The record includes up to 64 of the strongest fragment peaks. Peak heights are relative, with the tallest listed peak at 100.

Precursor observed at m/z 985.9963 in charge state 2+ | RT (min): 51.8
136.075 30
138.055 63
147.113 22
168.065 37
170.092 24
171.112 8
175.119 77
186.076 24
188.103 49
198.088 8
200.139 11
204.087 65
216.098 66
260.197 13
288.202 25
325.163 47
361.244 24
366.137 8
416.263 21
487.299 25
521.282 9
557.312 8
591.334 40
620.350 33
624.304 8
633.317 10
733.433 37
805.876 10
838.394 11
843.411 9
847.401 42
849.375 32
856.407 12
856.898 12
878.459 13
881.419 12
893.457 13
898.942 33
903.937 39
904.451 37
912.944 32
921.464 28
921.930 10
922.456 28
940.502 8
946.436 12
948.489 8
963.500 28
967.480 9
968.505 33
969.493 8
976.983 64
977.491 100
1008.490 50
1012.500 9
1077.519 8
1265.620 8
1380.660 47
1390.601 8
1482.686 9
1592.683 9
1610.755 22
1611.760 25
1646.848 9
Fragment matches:
147.113,y1
260.197,y2
325.163,b3
361.244,y3
521.282,b5
591.334,y5
620.350,b6
633.317,b11^2
733.433,b7
805.876,b14^2
847.401,b15-H2O^2
856.407,b15^2
893.457,b8
903.937,b16-H2O^2
912.944,b16^2
921.464,y16-H2O^2
963.500,y8
976.983,precursor-H2O^2
977.491,precursor-NH3^2
1008.490,b9
1265.620,b11
1380.660,b12
1610.755,b14
1611.760,b14 iso1
1646.848,y14
Candidates, best first:
1) (pyro)-QGRPVVIC(cam)DKEDTETIK: near certain
Molecular formula: C83H139N23O30S
Calculated monoisotopic mass: 1969.9779 Da
Precursor error: +0.1 ppm
Share of listed intensity explained: 47%
Bond coverage: 11 of 16
Source protein: Glutamine--fructose-6-phosphate aminotransferase [isomerizing] 1 (GFPT1, Q06210)
Observed mass: 1969.978 Da

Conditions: Species sampled: Homo sapiens. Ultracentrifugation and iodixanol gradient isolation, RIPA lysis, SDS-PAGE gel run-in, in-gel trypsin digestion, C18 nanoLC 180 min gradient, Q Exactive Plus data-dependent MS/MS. The enzyme used for digestion was trypsin. Instrument used: Q Exactive Plus. Fragmentation used: HCD.